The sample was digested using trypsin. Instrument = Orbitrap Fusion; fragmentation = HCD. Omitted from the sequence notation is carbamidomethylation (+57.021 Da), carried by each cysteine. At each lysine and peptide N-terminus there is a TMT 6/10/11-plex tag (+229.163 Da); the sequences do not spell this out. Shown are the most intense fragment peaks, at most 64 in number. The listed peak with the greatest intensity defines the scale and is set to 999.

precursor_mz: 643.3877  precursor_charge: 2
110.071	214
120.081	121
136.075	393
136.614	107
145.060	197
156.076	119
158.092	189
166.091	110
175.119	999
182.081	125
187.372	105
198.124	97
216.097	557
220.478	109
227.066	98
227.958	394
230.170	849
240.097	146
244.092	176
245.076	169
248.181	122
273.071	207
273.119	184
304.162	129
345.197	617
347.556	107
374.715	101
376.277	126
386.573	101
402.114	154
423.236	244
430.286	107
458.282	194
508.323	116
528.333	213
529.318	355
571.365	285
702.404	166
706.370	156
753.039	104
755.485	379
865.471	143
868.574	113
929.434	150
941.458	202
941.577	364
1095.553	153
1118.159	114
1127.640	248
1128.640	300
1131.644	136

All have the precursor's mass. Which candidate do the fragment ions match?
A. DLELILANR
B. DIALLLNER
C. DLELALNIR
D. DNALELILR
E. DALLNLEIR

Answer: B
Totals of matched b and y ions: 4 for A, 8 for B, 4 for C, 3 for D and 4 for E.

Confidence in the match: 0.99
Peak assignments: 175.119 [y1]; 304.162 [y2]; 941.577 [y8]; 345.197 [b1]; 458.282 [b2]; 529.318 [b3]; 755.485 [b5]; 868.574 [b6]; 158.092 [y1-NH3]; 430.286 [a2]; 230.170 [whole tag]